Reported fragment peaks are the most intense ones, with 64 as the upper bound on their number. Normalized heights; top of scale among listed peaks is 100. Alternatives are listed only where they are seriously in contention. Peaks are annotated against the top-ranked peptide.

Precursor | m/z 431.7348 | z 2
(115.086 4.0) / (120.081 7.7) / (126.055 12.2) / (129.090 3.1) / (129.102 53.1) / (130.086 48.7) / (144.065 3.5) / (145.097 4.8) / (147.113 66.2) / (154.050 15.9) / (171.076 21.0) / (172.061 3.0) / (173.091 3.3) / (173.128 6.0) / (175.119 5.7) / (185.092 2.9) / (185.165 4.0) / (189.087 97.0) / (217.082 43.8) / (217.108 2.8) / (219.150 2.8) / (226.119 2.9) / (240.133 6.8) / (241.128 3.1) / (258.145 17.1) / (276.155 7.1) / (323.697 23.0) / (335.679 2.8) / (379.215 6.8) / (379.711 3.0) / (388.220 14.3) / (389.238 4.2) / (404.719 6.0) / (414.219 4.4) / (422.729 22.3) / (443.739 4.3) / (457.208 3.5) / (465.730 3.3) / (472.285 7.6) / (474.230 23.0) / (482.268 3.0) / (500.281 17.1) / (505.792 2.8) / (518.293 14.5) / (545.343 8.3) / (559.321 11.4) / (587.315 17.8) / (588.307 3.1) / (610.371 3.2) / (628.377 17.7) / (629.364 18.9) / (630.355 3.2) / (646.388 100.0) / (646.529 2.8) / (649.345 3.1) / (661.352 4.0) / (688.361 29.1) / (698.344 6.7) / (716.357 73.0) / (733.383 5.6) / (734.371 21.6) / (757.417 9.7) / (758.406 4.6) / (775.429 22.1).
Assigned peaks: 129.10 y1-H2O, 130.09 y1-NH3, 147.11 y1, 189.09 a2, 217.08 b2, 258.15 y2-H2O, 276.16 y2, 323.70 y5++, 379.22 y6-H2O++, 388.22 y6++, 389.24 y3, 422.73 precursor-H2O++, 457.21 b4-NH3, 474.23 b4, 500.28 int. ETRI, 545.34 y4, 559.32 a5, 587.32 b5, 628.38 y5-H2O, 629.36 y5-NH3, 646.39 y5, 688.36 a6, 698.34 b6-H2O, 716.36 b6, 757.42 y6-H2O, 758.41 y6-NH3, 775.43 y6
What it could be:
1. SETRIEK (very high)
Mods: none
Elemental formula: C35H63N11O14
Error: -0.6 ppm
Cleavages seen: 6 of 6
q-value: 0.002
Peptide ends: one end was not made by the enzyme

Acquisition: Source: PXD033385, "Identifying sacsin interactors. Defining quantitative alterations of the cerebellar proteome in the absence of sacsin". The study covers Homo sapiens and Mus musculus. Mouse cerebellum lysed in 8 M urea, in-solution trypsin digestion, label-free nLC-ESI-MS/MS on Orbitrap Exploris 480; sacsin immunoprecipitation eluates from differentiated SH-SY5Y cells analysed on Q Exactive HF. Digested with trypsin. Fragmentation method: HCD.